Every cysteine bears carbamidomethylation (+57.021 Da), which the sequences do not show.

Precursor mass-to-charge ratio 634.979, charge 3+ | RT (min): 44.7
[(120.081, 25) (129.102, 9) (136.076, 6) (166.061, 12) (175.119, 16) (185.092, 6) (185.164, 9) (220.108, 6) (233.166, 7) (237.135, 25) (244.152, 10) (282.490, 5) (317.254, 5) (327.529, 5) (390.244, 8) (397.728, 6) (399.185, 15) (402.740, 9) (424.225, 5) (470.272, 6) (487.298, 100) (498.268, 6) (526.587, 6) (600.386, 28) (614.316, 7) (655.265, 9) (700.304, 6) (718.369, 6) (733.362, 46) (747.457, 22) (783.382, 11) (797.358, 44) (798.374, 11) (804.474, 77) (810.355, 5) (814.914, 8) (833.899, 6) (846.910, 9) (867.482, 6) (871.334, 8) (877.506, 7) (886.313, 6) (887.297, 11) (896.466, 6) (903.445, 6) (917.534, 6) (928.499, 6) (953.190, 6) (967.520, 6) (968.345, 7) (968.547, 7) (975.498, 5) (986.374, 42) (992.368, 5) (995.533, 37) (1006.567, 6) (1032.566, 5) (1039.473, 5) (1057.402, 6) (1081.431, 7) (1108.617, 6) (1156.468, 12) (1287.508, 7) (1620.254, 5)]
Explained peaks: immonium F at 120.081, y1 at 175.119, int PS at 185.092, b2 at 237.135, y4(2+) at 244.152, y3 at 390.244, y7(2+) at 402.740, y4-NH3 at 470.272, y4 at 487.298, y5 at 600.386, b6 at 655.265, y6 at 747.457, y7 at 804.474, y15(2+) at 833.899, b8 at 871.334, b9-H2O at 968.345, b9 at 986.374, y9 at 1032.566, b10-H2O at 1081.431, b11 at 1156.468
Likeliest peptide: VHSDSETDDIGFIPSKR
Chance of being right: 99%
Modifications: none; Bonds covered: 10 of 16; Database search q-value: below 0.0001; From protein: Disks large homolog 4 (Dlg4, Q62108); Location: 476-492

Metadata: Sample from Mus musculus. Sample details: strain: CD-1 IGS. Protein digestion was performed with trypsin. Instrument = Orbitrap Fusion.